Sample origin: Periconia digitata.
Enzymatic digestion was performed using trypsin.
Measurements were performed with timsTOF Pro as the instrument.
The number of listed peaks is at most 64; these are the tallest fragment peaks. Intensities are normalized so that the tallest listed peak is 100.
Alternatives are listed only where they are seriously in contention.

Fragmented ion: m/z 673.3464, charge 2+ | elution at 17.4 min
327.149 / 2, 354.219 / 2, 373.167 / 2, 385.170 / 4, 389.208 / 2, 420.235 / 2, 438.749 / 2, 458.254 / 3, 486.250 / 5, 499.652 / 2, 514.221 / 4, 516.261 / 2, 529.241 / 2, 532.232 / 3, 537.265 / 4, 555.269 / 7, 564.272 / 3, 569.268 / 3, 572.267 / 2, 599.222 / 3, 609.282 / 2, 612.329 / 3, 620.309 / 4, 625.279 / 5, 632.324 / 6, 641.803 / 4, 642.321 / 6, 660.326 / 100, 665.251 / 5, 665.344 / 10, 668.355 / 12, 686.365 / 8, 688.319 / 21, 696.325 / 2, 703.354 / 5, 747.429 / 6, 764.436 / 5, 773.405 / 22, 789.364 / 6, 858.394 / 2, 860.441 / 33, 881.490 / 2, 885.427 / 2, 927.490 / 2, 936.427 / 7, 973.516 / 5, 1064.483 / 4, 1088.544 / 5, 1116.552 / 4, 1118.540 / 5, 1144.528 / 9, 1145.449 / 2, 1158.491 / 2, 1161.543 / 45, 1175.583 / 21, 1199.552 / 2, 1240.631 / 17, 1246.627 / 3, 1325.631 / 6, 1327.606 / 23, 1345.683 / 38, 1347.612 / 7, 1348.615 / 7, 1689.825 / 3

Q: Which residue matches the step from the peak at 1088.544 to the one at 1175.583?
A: Measured gap 87.039 versus residue mass 87.032: a match to serine (S).

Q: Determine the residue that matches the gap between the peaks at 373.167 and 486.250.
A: Spacing 113.083 -> leucine or isoleucine (L/I), residue mass 113.084.

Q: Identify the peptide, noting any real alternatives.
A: VASDLSIPSSNQK 99%

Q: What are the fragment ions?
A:
y3 389.208
y6 660.326
y7 773.405
y8 860.441
y9 973.516
y10 1088.544
y11 1175.583
y12 1246.627
b4 373.167
b5 486.250
b7 686.365
b12 1199.552
y6-H2O 642.321
b6-H2O 555.269
b7-H2O 668.355
a5 458.254
precursor 1345.683
PSSNQ internal 514.221

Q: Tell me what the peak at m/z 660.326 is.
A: The peak at m/z 660.326 is the ion y6, which here means the last 6 residues (PSSNQK), charge 1+.